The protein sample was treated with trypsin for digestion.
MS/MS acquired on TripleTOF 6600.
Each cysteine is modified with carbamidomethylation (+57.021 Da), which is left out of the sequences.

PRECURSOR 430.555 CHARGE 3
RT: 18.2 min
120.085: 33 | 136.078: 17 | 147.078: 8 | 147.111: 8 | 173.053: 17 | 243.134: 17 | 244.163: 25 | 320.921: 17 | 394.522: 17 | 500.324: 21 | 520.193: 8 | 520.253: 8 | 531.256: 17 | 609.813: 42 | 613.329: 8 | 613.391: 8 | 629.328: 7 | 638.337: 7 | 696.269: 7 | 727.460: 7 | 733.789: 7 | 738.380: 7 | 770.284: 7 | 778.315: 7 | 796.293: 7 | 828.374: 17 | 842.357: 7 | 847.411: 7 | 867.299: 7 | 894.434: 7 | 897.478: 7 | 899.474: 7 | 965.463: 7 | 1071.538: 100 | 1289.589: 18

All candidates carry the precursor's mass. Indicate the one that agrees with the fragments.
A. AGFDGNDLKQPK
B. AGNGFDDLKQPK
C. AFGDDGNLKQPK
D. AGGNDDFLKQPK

Choose C, AFGDDGNLKQPK. Matching the b and y ions to the spectrum gives 5 for A, 5 for B, 7 for C and 5 for D.

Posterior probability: 0.99
Assignments: 1071.538 [y10] | 609.813 [y11 2+] | 244.163 [y2] | 500.324 [y4] | 147.111 [y1] | 613.391 [y5] | 727.460 [y6]